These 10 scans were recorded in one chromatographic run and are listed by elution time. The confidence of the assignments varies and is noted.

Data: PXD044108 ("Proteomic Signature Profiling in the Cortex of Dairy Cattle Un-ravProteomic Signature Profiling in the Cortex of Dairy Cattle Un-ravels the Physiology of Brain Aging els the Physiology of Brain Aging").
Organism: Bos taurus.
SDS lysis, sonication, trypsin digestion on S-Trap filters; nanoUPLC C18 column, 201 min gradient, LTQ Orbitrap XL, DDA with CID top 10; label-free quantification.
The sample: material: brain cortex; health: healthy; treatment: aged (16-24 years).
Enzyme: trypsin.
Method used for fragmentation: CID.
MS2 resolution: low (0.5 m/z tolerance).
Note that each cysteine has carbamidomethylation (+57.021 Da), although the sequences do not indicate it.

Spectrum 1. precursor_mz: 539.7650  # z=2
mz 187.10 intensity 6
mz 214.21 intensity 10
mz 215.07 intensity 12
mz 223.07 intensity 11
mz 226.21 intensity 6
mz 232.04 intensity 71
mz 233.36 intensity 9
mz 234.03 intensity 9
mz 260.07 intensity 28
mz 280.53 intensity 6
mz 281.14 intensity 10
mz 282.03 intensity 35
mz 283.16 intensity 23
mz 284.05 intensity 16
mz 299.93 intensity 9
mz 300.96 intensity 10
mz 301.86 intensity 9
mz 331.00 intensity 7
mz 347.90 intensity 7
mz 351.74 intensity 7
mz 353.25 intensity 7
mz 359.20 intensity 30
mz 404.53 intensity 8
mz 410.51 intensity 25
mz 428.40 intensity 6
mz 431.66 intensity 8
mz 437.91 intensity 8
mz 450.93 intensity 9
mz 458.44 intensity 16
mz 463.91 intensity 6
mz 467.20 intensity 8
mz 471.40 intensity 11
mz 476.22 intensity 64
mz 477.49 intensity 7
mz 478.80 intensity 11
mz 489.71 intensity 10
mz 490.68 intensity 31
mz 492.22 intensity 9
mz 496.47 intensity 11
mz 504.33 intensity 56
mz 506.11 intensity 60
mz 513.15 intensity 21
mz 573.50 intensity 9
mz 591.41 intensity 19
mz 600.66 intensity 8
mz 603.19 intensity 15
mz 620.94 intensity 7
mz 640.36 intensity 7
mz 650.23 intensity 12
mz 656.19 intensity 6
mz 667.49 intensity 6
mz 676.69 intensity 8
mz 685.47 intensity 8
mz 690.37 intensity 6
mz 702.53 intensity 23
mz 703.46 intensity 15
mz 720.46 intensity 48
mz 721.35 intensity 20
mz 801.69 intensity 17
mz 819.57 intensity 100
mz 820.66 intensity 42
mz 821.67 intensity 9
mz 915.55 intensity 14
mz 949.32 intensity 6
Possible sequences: {"CVVEDKNSK": "99%"}
Elemental formula: C43H75N13O17S | Theoretical neutral mass: 1077.5125 Da | Measured neutral mass: 1077.515 Da
Fragment ions:
234.03	y2
476.22	y4
591.41	y5
720.46	y6
819.57	y7
410.51	y7^2+
260.07	b2
359.20	b3
603.19	b5
351.74	y6-18^2+
232.04	a2
721.35	y6 isotope
820.66	y7 isotope

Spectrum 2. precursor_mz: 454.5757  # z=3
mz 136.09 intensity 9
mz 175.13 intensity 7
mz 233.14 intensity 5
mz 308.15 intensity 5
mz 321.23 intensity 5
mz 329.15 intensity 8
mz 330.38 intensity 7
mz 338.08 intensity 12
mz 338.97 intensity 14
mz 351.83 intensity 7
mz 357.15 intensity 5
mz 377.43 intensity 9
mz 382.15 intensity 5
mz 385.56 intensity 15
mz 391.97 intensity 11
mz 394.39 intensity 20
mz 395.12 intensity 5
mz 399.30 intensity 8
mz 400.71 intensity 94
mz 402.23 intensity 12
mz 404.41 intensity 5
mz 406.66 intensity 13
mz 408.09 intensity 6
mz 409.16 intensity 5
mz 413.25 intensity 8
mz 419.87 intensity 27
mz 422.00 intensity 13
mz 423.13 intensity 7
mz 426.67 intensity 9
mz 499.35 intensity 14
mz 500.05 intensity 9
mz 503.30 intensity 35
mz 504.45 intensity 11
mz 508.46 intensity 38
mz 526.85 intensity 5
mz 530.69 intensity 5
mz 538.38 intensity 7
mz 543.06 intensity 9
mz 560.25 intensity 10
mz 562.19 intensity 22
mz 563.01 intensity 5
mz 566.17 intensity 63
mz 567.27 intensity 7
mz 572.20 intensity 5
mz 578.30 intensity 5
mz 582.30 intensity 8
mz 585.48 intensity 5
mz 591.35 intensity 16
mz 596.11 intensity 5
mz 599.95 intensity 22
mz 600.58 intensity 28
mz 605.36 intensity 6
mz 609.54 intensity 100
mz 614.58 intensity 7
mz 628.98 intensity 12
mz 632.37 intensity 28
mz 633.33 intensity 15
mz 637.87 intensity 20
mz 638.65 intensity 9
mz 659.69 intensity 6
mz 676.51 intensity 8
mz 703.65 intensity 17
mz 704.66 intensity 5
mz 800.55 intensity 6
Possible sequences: {"YPELPSLSTAAGR": "40%", "SLRCWSRQLR": "5%"}
Measured neutral mass: 1360.705 Da
Fragment ions (top candidate):
175.13	y1
562.19	y6
338.08	y7^2+
599.95	y12^2+
503.30	b4
800.55	b7
400.71	b7^2+
566.17	b11^2+
357.15	y4-17
582.30	b5-18
391.97	b7-18^2+
233.14	a2
136.09	Y immonium
504.45	b4 isotope
563.01	y6 isotope

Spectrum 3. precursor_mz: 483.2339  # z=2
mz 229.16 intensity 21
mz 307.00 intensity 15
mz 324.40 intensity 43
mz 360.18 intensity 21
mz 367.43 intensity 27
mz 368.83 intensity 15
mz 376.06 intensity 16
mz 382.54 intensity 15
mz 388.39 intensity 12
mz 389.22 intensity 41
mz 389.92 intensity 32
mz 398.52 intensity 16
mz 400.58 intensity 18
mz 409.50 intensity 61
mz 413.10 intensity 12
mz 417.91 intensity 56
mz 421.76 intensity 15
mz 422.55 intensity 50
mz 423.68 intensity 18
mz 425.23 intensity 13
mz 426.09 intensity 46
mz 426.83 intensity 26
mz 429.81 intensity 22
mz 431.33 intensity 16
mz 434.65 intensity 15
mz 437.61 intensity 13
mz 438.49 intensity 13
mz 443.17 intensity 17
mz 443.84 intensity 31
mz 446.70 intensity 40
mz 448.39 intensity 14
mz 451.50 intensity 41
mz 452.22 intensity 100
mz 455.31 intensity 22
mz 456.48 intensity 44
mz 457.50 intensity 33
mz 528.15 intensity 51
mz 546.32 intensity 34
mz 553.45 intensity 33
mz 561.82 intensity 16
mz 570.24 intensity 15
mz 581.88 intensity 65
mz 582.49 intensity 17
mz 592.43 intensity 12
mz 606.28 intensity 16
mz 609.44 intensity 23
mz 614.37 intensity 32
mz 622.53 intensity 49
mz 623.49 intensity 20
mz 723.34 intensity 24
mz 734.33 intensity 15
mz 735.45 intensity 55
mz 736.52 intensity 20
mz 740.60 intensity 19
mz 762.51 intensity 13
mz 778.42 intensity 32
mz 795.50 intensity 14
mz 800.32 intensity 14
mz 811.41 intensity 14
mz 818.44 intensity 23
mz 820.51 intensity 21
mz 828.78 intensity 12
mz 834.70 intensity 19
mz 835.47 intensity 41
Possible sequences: no peptide assigned
Measured neutral mass: 964.453 Da

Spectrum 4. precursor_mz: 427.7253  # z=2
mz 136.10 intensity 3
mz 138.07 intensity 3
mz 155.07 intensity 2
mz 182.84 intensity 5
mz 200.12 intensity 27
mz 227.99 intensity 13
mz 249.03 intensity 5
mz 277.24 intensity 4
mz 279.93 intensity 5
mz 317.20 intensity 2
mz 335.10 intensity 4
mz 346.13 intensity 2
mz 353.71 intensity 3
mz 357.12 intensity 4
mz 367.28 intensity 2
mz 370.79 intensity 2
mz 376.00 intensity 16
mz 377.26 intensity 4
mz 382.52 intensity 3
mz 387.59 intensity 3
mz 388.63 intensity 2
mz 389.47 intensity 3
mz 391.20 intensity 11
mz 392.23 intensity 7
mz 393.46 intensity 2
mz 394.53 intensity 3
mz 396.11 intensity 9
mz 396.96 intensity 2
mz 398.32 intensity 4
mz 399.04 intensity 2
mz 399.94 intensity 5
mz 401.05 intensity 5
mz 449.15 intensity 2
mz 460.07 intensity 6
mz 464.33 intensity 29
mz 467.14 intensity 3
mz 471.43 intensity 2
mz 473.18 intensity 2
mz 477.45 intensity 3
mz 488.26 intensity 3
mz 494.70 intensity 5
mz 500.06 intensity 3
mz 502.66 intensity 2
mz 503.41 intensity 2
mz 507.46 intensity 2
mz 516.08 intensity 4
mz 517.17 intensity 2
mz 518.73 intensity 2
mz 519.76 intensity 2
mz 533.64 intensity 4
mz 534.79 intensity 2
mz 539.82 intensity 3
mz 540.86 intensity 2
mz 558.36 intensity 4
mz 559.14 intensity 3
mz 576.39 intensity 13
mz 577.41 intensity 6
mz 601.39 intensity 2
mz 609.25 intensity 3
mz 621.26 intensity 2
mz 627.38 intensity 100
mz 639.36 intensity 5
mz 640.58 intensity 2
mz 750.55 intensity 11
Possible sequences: {"NLYPGYK": "40%"}
Measured neutral mass: 853.436 Da
Fragment ions:
367.28	y3
464.33	y4
627.38	y5
227.99	b2
391.20	b3
488.26	b4
200.12	a2
136.10	Y immonium

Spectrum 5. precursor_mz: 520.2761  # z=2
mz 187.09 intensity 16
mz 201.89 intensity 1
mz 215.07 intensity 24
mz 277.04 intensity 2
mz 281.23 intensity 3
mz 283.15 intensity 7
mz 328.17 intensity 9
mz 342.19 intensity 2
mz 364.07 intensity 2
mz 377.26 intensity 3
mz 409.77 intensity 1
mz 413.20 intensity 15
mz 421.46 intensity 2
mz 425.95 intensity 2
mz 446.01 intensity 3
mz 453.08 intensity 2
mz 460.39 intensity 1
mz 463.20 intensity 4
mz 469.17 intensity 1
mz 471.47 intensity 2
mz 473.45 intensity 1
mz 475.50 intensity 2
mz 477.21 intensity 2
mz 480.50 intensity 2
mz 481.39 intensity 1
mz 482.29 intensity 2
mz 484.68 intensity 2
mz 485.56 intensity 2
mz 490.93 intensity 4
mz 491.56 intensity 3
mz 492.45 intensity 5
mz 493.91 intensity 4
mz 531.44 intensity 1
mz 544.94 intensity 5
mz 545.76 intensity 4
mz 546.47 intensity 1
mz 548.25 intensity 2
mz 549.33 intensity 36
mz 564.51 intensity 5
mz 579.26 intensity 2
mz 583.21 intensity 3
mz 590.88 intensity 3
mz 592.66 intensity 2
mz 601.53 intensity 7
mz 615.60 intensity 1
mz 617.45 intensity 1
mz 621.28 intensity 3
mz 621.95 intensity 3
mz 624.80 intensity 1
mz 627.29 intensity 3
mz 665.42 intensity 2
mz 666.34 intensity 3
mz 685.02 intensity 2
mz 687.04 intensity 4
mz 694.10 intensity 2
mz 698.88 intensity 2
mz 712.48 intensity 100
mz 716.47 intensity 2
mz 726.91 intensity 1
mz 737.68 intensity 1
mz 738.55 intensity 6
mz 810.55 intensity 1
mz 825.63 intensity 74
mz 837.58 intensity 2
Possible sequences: {"TLIYGDTTR": "99%"}
Elemental formula: C45H74N12O16 | Theoretical neutral mass: 1038.5346 Da | Measured neutral mass: 1038.538 Da
Fragment ions:
377.26	y3
492.45	y4
549.33	y5
712.48	y6
825.63	y7
413.20	y7^2+
215.07	b2
328.17	b3
548.25	b5
187.09	a2

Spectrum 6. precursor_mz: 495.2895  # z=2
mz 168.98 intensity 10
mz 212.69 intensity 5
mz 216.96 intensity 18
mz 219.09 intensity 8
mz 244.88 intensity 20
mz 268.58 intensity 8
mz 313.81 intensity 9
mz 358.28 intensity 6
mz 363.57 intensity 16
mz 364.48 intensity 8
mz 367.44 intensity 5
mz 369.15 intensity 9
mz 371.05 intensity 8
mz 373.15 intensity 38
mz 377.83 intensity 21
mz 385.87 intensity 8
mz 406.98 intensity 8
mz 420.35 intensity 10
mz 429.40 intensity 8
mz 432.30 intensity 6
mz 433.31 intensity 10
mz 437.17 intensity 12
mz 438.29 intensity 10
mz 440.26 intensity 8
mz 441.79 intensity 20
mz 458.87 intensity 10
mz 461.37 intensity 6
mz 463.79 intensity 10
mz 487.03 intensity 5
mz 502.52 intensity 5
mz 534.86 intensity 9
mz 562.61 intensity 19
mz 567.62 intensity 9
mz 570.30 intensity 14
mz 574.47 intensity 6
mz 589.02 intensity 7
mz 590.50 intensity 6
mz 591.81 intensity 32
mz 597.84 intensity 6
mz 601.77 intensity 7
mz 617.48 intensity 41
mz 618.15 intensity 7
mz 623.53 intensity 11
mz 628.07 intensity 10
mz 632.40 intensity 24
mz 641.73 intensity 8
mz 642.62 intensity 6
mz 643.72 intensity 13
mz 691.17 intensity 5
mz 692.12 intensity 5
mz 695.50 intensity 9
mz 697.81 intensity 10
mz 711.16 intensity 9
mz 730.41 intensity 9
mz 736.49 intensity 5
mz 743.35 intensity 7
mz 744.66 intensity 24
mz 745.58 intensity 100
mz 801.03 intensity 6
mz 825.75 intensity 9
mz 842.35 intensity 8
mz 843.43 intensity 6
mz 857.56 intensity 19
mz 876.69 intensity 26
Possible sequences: {"EDIMKIIK": "30%", "LMKEILDK": "5%", "IMKIDIEK": "5%"}
Measured neutral mass: 988.564 Da
Fragment ions (top candidate):
373.15	y3
632.40	y5
745.58	y6
244.88	b2
358.28	b3
617.48	b5
730.41	b6
216.96	a2

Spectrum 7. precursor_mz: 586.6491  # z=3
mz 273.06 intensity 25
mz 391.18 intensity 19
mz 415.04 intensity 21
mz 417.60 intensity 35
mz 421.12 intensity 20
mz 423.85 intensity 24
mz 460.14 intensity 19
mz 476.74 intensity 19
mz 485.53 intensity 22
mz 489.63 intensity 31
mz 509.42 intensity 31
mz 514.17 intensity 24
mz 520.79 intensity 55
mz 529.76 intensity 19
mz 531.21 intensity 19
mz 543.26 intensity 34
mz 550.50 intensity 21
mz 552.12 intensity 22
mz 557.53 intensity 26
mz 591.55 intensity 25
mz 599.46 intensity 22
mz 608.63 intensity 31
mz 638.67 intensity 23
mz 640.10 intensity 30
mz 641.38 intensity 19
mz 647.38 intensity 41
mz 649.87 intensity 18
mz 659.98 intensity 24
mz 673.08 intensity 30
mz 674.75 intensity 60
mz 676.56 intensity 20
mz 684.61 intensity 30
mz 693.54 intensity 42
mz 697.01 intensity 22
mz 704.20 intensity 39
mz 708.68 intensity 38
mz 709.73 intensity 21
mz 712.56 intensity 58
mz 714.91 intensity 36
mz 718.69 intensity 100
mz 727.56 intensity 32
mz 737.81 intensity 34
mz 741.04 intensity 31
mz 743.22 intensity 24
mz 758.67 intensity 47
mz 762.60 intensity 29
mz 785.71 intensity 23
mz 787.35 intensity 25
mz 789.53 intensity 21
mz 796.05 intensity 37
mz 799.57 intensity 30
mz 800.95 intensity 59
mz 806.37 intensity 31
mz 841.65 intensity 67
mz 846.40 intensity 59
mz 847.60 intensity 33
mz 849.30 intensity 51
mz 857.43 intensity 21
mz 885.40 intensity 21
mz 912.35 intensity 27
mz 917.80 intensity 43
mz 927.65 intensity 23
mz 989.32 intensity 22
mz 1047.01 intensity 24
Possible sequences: {"IERELAEAQEDTILK": "99%"}
Elemental formula: C75H128N20O28 | Theoretical neutral mass: 1756.9207 Da | Measured neutral mass: 1756.925 Da
Fragment ions:
718.69	y6
423.85	y7^2+
917.80	y8
758.67	y13^2+
641.38	b5
712.56	b6
841.65	b7
520.79	b9^2+
693.54	b12^2+

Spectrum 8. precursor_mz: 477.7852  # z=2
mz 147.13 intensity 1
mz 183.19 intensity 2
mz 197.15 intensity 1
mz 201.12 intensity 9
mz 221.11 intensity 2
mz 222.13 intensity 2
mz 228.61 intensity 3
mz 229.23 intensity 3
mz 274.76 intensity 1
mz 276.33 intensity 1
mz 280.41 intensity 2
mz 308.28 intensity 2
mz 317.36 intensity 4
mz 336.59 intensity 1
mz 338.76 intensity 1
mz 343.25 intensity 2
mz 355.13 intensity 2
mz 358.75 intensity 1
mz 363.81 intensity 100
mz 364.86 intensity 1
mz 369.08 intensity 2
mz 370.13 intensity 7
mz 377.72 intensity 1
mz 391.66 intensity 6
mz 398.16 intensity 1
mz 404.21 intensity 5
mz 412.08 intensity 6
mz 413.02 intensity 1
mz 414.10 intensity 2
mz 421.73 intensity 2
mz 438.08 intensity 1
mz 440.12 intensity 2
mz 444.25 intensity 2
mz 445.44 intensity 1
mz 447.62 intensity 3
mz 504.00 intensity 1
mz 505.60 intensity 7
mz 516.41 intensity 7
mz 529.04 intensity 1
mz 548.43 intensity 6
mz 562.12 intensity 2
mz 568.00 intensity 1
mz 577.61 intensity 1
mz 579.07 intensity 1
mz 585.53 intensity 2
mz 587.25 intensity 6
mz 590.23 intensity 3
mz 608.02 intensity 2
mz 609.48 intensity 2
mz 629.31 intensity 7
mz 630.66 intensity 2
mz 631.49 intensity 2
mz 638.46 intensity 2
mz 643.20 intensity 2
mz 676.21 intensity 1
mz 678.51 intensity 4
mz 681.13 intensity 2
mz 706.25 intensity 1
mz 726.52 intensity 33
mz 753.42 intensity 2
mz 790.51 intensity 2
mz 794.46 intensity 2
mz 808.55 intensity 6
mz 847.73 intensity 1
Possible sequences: {"DLPLAQGIK": "90%"}
Elemental formula: C43H75N11O13 | Theoretical neutral mass: 953.5546 Da | Measured neutral mass: 953.556 Da
Fragment ions:
317.36	y3
516.41	y5
726.52	y7
363.81	y7^2+
229.23	b2
638.46	b6
808.55	b8
308.28	b3-18
678.51	b7-17
201.12	a2

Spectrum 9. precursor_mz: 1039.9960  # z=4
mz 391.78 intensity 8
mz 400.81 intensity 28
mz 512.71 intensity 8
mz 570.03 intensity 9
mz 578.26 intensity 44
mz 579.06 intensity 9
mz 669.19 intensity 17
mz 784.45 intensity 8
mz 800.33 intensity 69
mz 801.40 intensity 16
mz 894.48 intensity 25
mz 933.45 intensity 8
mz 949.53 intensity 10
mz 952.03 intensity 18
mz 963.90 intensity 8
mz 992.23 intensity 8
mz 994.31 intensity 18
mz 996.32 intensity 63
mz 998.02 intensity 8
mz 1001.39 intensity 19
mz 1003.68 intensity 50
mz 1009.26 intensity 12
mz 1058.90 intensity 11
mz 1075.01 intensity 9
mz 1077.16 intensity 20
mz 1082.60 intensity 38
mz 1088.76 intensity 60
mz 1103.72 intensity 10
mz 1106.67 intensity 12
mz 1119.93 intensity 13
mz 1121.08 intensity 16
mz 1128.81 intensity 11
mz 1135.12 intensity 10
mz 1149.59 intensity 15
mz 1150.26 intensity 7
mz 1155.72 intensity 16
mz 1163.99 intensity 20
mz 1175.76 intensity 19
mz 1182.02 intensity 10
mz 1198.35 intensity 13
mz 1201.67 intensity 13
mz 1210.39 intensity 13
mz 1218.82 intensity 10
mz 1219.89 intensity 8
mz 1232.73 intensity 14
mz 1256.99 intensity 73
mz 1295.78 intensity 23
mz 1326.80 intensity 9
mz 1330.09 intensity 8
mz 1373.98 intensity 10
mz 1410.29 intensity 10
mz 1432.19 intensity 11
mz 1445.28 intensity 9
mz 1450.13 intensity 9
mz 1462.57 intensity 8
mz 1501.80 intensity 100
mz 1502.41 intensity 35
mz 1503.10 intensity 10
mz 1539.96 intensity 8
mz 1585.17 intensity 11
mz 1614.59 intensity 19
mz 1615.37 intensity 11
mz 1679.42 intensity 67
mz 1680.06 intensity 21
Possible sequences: {"ALPEEEPQPSAPAQEAGYSTLAQSHPSDLPEEPSSPQER": "90%"}
Elemental formula: C177H270N48O68 | Theoretical neutral mass: 4155.9145 Da | Measured neutral mass: 4155.955 Da
Fragment ions:
800.33	y7
400.81	y7^2+
1155.72	y10
578.26	y10^2+
784.45	y14^2+
996.32	y18^2+
1256.99	y23^2+
1003.68	y28^3+
1088.76	y31^3+
669.19	b6
894.48	b8
1149.59	b11
933.45	b18^2+
1119.93	b22^2+
1295.78	b25^2+
1445.28	b28^2+
1501.80	b29^2+
1614.59	b31^2+
1679.42	b32^2+
391.78	y7-18^2+
1075.01	b21-18^2+
801.40	y7 isotope

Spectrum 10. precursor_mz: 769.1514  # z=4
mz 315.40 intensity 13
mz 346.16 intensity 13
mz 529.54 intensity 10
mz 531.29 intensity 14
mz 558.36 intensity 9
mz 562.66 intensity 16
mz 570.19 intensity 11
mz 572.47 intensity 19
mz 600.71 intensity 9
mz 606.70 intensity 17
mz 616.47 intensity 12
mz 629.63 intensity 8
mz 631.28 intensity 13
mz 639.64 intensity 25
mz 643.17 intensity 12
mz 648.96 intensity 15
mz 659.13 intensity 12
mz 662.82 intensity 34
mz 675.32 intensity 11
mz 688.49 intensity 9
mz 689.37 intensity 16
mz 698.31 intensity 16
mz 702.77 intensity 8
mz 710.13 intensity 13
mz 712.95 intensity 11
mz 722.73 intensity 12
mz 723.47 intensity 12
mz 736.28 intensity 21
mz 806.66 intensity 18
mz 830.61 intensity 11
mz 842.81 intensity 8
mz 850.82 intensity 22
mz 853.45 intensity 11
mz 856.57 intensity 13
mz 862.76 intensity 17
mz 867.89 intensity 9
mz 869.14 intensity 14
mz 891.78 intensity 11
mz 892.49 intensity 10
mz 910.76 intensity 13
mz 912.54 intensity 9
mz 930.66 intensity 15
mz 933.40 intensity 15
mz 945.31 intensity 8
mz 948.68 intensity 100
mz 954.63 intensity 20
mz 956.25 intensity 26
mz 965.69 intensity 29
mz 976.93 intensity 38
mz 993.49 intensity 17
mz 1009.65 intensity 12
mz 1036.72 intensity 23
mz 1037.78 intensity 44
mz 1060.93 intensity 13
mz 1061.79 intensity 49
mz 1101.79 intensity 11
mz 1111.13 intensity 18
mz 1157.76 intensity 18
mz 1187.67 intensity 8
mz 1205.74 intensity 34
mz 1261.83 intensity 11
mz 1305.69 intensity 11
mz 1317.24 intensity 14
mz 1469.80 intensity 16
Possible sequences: no confident match
Measured neutral mass: 3072.576 Da